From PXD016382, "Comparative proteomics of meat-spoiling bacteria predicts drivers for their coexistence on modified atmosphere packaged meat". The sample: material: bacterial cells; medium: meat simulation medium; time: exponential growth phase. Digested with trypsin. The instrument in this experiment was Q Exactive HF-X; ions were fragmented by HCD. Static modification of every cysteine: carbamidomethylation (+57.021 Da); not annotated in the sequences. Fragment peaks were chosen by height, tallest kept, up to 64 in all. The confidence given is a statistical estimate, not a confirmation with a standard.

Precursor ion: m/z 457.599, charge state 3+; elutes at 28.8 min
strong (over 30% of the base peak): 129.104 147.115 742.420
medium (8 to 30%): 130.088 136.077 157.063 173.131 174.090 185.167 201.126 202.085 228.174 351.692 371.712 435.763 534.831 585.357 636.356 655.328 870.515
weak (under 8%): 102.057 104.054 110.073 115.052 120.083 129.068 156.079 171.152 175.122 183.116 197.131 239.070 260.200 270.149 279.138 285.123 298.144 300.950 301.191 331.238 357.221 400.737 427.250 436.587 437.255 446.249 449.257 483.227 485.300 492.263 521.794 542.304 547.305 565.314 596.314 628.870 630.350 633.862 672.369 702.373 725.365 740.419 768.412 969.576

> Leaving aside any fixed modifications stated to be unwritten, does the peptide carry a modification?
Nope.

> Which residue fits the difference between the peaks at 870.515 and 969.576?
The peaks are 99.061 apart, matching valine (V) with residue mass 99.068.

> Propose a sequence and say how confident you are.
  NSTVVKPANEAIK 99%

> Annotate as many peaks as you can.
y1+ (147.12), y2+ (260.20), y3+ (331.24), y7+ (742.42), y7++ (371.71), y8+ (870.52), y8++ (435.76), y9+ (969.58), y9++ (485.30), y10++ (534.83), y11++ (585.36), y12++ (628.87), b2+ (202.09), y1-H2O+ (129.10), y1-NH3+ (130.09), y8-NH3++ (427.25), b3-H2O+ (285.12), a2+ (174.09), internal PANEA (483.23), internal PANEAI (596.31), imm E (102.06)